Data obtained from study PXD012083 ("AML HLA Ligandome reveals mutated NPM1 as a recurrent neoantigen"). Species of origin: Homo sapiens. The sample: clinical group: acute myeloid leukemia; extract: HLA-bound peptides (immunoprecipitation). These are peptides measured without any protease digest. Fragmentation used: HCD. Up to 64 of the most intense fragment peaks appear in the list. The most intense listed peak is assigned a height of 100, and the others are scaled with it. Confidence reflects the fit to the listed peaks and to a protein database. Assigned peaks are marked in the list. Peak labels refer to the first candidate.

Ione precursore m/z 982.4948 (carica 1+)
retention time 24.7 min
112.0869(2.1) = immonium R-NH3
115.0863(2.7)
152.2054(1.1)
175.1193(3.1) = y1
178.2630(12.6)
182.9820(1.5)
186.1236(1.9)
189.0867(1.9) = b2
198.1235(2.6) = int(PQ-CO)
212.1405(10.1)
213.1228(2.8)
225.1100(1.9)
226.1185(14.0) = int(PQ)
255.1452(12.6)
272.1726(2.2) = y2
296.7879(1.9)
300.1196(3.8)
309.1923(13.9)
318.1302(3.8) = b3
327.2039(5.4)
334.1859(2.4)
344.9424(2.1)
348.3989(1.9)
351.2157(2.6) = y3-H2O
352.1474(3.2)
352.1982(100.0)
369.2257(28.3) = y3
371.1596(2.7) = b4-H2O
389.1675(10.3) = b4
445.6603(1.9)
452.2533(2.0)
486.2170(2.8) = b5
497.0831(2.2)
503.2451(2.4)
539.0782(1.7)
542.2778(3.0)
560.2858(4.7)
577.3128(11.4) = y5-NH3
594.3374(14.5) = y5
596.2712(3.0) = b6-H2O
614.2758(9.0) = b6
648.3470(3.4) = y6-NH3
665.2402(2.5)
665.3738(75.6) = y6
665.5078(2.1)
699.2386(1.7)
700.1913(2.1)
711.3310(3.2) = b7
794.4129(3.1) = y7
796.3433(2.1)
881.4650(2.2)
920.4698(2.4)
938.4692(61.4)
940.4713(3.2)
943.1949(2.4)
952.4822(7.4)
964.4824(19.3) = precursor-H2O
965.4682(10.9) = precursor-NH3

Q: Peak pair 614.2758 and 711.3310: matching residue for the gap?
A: The spacing comes out at 97.0552. That corresponds to proline (P), residue mass 97.0528.

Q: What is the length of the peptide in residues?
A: A total of 9 residues.

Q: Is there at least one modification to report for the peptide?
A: No modification to report.

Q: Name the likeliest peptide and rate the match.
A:
  TSEAPQPPR (0.99)

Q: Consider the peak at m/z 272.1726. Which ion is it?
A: Assignment for m/z 272.1726: y2, i.e. the last 2 residues (PR), charge 1+.